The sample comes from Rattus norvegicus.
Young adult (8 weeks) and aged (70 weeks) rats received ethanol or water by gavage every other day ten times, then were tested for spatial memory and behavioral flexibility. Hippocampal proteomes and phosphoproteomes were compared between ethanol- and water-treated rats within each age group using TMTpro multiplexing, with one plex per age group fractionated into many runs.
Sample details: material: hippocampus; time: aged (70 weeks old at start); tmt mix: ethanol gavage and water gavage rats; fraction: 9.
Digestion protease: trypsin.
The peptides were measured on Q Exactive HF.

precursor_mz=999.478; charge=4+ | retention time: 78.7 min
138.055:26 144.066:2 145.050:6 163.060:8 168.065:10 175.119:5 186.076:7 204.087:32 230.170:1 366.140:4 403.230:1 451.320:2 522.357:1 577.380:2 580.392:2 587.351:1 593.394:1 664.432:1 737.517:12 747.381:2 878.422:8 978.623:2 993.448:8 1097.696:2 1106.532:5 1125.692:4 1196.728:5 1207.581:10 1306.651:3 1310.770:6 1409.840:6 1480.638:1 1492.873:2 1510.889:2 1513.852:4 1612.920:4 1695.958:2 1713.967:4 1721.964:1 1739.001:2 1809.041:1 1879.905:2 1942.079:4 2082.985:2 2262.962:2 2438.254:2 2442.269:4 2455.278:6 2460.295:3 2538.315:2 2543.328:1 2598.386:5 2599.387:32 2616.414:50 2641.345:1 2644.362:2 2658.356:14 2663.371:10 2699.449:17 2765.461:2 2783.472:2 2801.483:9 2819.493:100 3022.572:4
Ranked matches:
1. (tmtpro)-K(tmtpro)PGSFAN(HexNAc2Hex6)VTIDMC(cam)AIIDR [highly likely]
Mods: a TMTpro tag on the N-terminus, a TMTpro tag on K1, an N-glycan of composition HexNAc2Hex6 on N7 and carbamidomethylation on C13
Molecular formula: C154[13C]14H278N28[15N]4O73S2
From protein: Contactin associated protein 2 (Cntnap2, A0A8I6GH02)
Location: 540-557
Residues whose order the peaks leave open: P2-S4, A14-I15, I16-D17
Interpreted peaks: 175.119 y1 | 403.230 y3 | 587.351 y5 | 747.381 y6 | 878.422 y7 | 993.448 y8 | 1106.532 y9 | 1207.581 y10 | 1306.651 y11 | 1879.905 y17 | 737.517 b1 | 978.623 b4 | 1125.692 b5 | 1196.728 b6 | 1310.770 b7 | 1409.840 b8 | 1510.889 b9 | 1739.001 b11 | 1492.873 b9-H2O | 1721.964 b11-NH3 | 1097.696 a5 | 138.055 oxonium HexNAc fragment | 144.066 oxonium HexNAc fragment | 168.065 oxonium HexNAc-2H2O | 186.076 oxonium HexNAc-H2O | 204.087 oxonium HexNAc | 366.140 oxonium HexHexNAc | 2616.414 Y0 | 2819.493 Y1 | 3022.572 Y2